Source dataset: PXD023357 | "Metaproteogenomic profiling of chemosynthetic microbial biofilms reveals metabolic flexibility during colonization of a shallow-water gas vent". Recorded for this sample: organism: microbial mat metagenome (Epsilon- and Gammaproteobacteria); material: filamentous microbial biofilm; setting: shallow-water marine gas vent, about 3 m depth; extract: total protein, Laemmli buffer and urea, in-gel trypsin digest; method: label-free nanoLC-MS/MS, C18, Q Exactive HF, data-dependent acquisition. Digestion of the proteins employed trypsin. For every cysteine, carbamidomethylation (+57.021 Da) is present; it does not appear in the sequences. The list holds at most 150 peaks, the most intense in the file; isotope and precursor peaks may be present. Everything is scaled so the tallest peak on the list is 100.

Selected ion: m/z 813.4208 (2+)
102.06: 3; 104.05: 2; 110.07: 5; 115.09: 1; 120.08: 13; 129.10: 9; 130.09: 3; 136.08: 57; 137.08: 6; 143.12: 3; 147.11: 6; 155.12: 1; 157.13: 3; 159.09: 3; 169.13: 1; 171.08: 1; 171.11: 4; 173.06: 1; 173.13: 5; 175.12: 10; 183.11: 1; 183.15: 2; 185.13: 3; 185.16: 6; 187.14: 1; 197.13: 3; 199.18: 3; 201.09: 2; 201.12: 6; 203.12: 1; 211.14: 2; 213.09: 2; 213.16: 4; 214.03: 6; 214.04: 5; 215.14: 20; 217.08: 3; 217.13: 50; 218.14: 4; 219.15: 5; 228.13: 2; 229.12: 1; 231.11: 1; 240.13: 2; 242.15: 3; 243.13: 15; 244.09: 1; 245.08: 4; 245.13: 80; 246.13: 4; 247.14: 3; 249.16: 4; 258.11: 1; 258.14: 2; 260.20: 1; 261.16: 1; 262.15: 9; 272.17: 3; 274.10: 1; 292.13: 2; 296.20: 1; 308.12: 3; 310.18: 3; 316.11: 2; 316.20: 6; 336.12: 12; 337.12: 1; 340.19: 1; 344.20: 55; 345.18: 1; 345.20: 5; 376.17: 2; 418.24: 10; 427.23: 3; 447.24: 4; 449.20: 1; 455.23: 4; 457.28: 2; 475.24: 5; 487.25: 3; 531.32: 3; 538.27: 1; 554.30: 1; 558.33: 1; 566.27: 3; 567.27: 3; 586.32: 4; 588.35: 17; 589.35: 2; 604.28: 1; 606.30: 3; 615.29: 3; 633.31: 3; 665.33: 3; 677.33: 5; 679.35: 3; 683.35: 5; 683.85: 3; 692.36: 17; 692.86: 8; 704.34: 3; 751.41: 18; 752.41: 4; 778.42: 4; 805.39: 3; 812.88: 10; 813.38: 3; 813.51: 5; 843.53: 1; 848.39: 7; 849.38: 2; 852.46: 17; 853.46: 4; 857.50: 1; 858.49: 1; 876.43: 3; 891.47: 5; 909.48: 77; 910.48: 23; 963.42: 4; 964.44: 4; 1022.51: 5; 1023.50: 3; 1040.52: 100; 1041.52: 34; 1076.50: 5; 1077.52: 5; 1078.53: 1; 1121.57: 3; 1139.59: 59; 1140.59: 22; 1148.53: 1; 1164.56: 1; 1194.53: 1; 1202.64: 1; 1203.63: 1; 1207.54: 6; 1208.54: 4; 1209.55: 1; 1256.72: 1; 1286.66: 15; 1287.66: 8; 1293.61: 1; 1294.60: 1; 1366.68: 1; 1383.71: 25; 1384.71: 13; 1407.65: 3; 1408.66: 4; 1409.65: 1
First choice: LEPFVMGTYGIGVSR
ID confidence: very high, 99%
Precursor mass error: -0.8 ppm
Explained intensity: 75%
Bonds covered: 12 of 14
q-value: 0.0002
Matched peaks: immonium E (102.06); immonium M (104.05); immonium F (120.08); immonium Y (136.08); immonium Y M+1 (137.08); int GI-28 (143.12); int GI (171.11); y1 (175.12); int VM-28 (203.12); a2 (215.14); int PF-28 (217.13); int PF-28 M+1 (218.14); int FV-28 (219.15); int GIG (228.13); int VM (231.11); b2 (243.13); int PF (245.13); int PF M+1 (246.13); int FV (247.14); y2 (262.15); b3 (340.19); y3-17 (344.20); y3-17 M+1 (345.20); y4 (418.24); int PFVM (475.24); b4 (487.25); y5 (531.32); a5 (558.33); b5 (586.32); y6 (588.35); y6 M+1 (589.35); int PFVMGT (633.31); y13-18^2 (683.35); y13-18^2 M+1 (683.85); y13^2 (692.36); y13^2 M+1 (692.86); y7 (751.41); y7 M+1 (752.41); y8 (852.46); y8 M+1 (853.46); y9-18 (891.47); y9 (909.48); y9 M+1 (910.48); y10-18 (1022.51); y10 (1040.52); y10 M+1 (1041.52); y11-18 (1121.57); y11 (1139.59); y11 M+1 (1140.59); y12 (1286.66); y12 M+1 (1287.66); y13-17 (1366.68); y13 (1383.71); y13 M+1 (1384.71)